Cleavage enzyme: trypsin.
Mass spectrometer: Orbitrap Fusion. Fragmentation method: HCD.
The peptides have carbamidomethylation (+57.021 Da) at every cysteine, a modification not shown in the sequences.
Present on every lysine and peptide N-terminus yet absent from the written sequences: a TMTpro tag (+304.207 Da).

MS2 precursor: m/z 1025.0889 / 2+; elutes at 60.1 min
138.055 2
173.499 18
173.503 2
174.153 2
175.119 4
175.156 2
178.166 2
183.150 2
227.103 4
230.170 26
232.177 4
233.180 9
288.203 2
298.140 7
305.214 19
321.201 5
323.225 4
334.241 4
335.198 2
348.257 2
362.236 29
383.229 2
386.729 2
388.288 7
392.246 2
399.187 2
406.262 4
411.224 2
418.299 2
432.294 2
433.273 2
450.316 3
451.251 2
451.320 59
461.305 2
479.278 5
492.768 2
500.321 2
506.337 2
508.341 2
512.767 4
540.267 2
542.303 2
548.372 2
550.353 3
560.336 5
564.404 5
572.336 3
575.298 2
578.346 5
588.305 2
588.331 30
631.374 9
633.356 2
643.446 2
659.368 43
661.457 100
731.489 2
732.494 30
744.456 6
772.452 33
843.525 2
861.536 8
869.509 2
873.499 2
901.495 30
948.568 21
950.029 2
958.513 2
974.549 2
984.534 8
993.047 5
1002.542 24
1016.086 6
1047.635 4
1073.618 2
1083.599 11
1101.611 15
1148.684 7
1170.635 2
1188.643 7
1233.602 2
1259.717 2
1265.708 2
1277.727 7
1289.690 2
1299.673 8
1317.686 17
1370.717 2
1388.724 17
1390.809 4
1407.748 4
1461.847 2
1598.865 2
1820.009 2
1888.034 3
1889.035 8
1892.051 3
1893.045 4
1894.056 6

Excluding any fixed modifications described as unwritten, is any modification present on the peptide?
No, none.

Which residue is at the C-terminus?
Lysine (K)

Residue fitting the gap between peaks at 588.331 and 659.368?
The spacing comes out at 71.037. That corresponds to alanine (A), residue mass 71.037.

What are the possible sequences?
GPEAIETVSEAPLK [0.99]

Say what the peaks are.
451.32: y1; 564.40: y2; 661.46: y3; 732.49: y4; 861.54: y5; 948.57: y6; 1047.64: y7; 1148.68: y8; 1277.73: y9; 1390.81: y10; 1461.85: y11; 362.24: b1; 588.33: b3; 659.37: b4; 772.45: b5; 901.50: b6; 1002.54: b7; 1101.61: b8; 1188.64: b9; 1317.69: b10; 1388.72: b11; 1598.87: b13; 643.45: y3-H2O; 843.53: y5-H2O; 1259.72: y9-H2O; 984.53: b7-H2O; 1083.60: b8-H2O; 1170.64: b9-H2O; 1299.67: b10-H2O; 1370.72: b11-H2O; 334.24: a1; 560.34: a3; 631.37: a4; 744.46: a5; 873.50: a6; 974.55: a7; 1073.62: a8; 1289.69: a10; 1016.09: precursor-H2O 2+; 227.10: int. PE; 298.14: int. PEA; 411.22: int. PEAI; 540.27: int. PEAIE; 305.21: cleaved tag

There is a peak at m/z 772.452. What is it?
m/z 772.452 is labelled b5, which refers to the first 5 residues (GPEAI), charge 1+.